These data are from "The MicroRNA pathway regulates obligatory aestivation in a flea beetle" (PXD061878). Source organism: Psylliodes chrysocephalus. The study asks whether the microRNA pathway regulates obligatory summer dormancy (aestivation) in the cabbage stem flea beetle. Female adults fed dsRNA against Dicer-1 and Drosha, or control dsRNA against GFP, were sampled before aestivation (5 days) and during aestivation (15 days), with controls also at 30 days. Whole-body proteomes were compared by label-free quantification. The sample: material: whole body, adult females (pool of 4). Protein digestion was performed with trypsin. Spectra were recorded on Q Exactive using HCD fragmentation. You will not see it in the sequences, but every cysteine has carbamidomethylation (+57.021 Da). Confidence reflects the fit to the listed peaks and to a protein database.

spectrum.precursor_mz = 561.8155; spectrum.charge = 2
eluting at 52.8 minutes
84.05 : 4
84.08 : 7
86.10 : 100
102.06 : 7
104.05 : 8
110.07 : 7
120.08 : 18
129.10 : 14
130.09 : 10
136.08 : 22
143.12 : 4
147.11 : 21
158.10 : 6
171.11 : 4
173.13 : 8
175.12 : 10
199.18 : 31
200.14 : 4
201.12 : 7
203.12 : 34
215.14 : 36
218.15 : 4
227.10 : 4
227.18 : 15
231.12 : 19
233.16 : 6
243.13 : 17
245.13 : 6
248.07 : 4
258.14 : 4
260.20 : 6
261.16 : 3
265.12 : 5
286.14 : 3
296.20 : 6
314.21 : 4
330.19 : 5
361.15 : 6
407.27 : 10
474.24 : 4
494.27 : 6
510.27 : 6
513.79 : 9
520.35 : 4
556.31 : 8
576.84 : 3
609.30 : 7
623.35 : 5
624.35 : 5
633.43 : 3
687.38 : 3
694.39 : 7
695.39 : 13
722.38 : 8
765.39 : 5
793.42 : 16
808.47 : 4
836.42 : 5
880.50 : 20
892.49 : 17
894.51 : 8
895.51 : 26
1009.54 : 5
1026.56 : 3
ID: LESCIIFLK
Estimated probability: 99%
Molecular formula: C52H87N11O14S
Calculated monoisotopic mass: 1121.6155 Da
Precursor mass error: +0.9 ppm
Explained intensity: 42%
From protein: C-CAP/cofactor C-like domain-containing protein (PSYICH_LOCUS424, A0A9P0CDC1)
Position in protein: 197-205
Observed mass: 1121.616 Da
Fragment ions: 86.10 is imm(L/I), 215.14 is a2, 147.11 is y1, 880.50 is y7, 120.08 is imm(F), 243.13 is b2, 129.10 is y1-H2O, 130.09 is y1-NH3, 407.27 is y3, 102.06 is imm(E), 84.08 is imm(K-NH3), 260.20 is y2, 1009.54 is y8, 520.35 is y4, 84.05 is imm(E-H2O), 474.24 is int(SCII), 633.43 is y5